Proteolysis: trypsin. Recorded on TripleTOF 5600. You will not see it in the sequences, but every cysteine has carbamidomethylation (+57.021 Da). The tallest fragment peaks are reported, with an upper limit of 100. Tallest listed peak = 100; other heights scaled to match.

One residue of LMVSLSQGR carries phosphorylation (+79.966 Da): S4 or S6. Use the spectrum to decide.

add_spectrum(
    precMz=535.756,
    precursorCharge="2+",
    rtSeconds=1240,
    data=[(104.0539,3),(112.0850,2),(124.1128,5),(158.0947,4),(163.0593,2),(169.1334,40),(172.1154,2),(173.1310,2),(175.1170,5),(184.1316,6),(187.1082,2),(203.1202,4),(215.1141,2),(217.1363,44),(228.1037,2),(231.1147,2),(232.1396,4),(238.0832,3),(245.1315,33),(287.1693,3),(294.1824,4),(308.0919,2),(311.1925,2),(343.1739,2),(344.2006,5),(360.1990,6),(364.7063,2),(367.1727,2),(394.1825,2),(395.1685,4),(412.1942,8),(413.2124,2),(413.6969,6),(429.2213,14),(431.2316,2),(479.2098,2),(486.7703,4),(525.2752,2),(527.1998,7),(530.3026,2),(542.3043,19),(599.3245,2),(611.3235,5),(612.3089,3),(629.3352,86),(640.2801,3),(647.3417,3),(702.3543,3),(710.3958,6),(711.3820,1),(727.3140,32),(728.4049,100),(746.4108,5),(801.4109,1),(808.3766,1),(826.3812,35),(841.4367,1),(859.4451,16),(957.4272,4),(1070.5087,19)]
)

b4 at 431.2316, y4 at 527.1998 and y5 at 640.2801 can be matched with the modification on S6, but not with it on S4. The position is S6, as in LMVSLS[+79.9663]QGR.

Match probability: 0.99
Peak annotations: 175.12 y1; 232.14 y2; 360.20 y3; 527.20 y4; 640.28 y5; 727.31 y6; 826.38 y7; 413.70 y7++; 957.43 y8; 479.21 y8++; 245.13 b2; 344.20 b3; 431.23 b4; 158.09 y1-NH3; 215.11 y2-NH3; 343.17 y3-NH3; 429.22 y4-H3PO4; 542.30 y5-H3PO4; 629.34 y6-H3PO4; 728.40 y7-H3PO4; 808.38 y7-H2O; 364.71 y7-H3PO4++; 859.45 y8-H3PO4; 217.14 a2; 486.77 precursor-H3PO4++; 1070.51 precursor; 187.11 VS internal; 203.12 MV-CO internal; 231.11 MV internal; 104.05 imm M